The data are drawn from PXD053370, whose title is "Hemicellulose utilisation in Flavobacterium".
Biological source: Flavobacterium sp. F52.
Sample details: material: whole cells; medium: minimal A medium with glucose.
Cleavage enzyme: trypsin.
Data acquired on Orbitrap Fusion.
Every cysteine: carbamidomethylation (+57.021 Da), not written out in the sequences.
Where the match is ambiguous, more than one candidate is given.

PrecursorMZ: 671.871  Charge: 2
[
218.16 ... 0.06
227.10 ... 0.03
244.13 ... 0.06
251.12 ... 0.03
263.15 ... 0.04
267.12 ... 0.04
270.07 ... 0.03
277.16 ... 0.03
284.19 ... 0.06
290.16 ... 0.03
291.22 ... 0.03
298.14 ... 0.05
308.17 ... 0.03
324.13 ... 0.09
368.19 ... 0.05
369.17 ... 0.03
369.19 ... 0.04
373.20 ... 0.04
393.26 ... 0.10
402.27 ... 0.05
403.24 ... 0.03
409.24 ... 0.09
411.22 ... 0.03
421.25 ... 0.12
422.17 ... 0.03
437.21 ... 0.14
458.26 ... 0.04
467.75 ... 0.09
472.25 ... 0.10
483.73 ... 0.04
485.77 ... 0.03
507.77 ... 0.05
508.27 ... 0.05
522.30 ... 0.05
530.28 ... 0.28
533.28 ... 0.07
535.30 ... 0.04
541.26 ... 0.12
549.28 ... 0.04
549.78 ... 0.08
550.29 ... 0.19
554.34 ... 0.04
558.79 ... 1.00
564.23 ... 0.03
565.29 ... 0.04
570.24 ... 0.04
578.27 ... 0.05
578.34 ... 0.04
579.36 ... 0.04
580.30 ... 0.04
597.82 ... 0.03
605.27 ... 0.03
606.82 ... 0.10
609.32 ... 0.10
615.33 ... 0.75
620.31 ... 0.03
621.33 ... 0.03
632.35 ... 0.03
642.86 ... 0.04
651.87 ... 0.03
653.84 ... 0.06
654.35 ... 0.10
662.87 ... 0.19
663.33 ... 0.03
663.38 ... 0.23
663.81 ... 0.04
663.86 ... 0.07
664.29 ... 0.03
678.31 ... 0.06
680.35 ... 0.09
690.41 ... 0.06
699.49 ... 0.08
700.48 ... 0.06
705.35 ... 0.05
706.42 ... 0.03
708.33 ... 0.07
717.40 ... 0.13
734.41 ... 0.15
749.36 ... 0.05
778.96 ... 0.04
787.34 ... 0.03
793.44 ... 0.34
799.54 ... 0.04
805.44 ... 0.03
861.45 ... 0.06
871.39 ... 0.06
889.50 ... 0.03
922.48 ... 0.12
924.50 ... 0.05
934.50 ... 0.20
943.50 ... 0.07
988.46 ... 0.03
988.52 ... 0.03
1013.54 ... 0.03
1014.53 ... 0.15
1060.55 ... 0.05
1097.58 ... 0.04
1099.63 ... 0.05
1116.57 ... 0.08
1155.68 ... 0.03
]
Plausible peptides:
- ILGHELAAEYVK, high
Mods: none | Chemical formula: C62H99N15O18 | Cleavages seen: 10 of 11 | Precursor neutral mass: 1341.727 Da
Peak labels: 558.79 -> y(10)(2+); 615.33 -> y(11)(2+); 793.44 -> y(7); 530.28 -> y(9)(2+); 663.38 -> b(6); 934.50 -> b(9); 550.29 -> b(5); 662.87 -> precursor-H2O(2+); 734.41 -> b(7); 437.21 -> int LGHE; 922.48 -> y(8); 421.25 -> b(4); 609.32 -> y(5); 393.26 -> a(4); 606.82 -> y(11)-NH3(2+); 680.35 -> y(6); 324.13 -> int GHE; 409.24 -> y(3); 467.75 -> b(9)(2+); 1116.57 -> y(10); 549.78 -> y(10)-H2O(2+); 284.19 -> b(3); 522.30 -> a(5); 549.28 -> b(10)(2+); 1097.58 -> b(10); 403.24 -> b(8)(2+); 706.42 -> a(7); 308.17 -> int LGH; 805.44 -> b(8); 663.33 -> y(6)-NH3